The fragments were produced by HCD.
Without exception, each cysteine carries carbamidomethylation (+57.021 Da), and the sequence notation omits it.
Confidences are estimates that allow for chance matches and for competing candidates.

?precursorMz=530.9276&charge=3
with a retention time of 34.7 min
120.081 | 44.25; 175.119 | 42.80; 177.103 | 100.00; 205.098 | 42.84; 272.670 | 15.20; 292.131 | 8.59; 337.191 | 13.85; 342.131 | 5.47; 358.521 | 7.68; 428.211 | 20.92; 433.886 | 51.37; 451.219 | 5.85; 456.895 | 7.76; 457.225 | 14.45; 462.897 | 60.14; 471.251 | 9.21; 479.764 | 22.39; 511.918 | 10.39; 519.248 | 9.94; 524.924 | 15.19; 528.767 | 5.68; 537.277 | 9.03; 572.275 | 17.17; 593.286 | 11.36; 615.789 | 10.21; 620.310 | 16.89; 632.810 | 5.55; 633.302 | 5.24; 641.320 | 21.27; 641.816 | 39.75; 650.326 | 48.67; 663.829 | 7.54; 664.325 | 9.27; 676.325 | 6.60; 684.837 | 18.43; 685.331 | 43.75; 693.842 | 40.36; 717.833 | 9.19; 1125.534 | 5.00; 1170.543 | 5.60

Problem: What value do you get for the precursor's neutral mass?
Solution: From (m/z − 1.00728) × 3 we get 1589.761 Da.

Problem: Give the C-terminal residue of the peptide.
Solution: Arginine, written R.

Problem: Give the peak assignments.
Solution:
| m/z | ion |
|---|---|
| 120.08 | imm F |
| 175.12 | y1 |
| 177.10 | a2 |
| 205.10 | b2 |
| 272.67 | y4++ |
| 292.13 | b3 |
| 337.19 | y5++ |
| 342.13 | PED internal |
| 433.89 | y10+++ |
| 462.90 | y11+++ |
| 471.25 | y7-NH3++ |
| 479.76 | y7++ |
| 511.92 | y12+++ |
| 524.92 | precursor-H2O+++ |
| 528.77 | y8-NH3++ |
| 537.28 | y8++ |
| 593.29 | y9-NH3++ |
| 641.32 | y10-H2O++ |
| 641.82 | y10-NH3++ |
| 650.33 | y10++ |
| 684.84 | y11-H2O++ |
| 685.33 | y11-NH3++ |
| 693.84 | y11++ |

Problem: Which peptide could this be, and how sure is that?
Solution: GFSPEDREENVRR
Estimated confidence: firm, 99%